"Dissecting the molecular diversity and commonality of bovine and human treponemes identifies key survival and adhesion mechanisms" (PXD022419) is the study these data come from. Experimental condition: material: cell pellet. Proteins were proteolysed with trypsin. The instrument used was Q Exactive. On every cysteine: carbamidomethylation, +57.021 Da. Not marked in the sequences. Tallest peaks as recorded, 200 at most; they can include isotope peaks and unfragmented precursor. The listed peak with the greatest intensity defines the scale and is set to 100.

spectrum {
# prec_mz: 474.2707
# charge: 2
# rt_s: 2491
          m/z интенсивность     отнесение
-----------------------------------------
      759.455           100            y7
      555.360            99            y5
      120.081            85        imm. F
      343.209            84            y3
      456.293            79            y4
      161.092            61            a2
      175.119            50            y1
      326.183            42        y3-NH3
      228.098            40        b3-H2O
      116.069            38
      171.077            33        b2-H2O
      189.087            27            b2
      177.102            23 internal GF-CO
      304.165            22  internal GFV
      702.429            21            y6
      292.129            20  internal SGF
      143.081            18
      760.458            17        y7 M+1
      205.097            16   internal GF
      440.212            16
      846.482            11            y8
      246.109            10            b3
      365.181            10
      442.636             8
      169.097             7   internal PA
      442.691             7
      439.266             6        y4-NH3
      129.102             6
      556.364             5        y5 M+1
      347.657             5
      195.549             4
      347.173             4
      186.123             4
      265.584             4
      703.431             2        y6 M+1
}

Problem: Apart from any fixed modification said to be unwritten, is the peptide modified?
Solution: No, nothing to report.

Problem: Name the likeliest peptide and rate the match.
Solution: TSGFVIPAR
Match probability: 0.99

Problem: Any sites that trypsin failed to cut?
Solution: Count: 0.

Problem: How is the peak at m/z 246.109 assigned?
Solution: What appears at m/z 246.109 is b3, namely the first 3 residues (TSG), charge 1+.

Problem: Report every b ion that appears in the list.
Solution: b2 and b3.

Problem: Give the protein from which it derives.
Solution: Phosphate/phosphite/phosphonate ABC transporter, periplasmic binding protein (HMPREF9195_00024, A0AA87TFY4, Treponema medium), residues 175 to 183.